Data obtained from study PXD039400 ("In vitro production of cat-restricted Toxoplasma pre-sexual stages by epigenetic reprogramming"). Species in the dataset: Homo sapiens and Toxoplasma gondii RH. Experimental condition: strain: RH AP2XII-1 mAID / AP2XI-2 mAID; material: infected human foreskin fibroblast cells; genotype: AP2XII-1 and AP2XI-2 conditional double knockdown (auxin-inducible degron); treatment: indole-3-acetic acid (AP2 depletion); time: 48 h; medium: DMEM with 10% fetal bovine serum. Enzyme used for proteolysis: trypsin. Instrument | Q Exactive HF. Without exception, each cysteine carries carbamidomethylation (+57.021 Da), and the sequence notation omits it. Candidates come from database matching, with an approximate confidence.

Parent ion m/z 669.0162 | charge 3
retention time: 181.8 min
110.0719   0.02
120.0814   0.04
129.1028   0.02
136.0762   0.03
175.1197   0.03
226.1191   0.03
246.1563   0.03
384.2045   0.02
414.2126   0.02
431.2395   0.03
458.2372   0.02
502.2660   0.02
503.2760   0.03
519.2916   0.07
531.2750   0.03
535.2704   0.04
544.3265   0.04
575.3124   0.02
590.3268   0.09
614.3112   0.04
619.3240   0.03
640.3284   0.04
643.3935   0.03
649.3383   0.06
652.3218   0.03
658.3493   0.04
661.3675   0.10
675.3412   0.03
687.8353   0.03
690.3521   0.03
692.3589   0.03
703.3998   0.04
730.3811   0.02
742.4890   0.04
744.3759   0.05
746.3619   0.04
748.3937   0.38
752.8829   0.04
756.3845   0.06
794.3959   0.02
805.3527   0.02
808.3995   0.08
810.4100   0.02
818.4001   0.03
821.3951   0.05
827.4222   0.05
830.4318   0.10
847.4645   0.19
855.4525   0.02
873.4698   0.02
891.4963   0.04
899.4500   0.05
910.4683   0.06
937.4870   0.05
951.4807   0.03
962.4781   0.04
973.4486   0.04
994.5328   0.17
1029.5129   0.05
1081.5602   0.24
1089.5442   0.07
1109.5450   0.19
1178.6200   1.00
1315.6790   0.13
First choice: APQFFVHPSFVSAASLGSR, probability 0.99
Chemical formula: C93H137N25O25 | Calculated monoisotopic mass: 2004.0217 Da | Explained intensity: 67% | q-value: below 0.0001
Fragment matches: 175.12 [y1]; 519.29 [y5]; 590.33 [y6]; 661.37 [y7]; 748.39 [y8]; 847.46 [y9]; 994.53 [y10]; 1081.56 [y11]; 1178.62 [y12]; 1315.68 [y13]; 658.35 [y13 2+]; 690.35 [b6]; 827.42 [b7]; 414.21 [b7 2+]; 502.27 [y5-NH3]; 730.38 [y8-H2O]; 830.43 [y9-NH3]; 649.34 [y13-H2O 2+]; 910.47 [y17-NH3 2+]; 226.12 [internal PQ]; 384.20 [internal FVH]; 531.28 [internal FFVH]; 619.32 [internal PQFFV]; 756.38 [internal PQFFVH]; 110.07 [H immonium]; 120.08 [F immonium]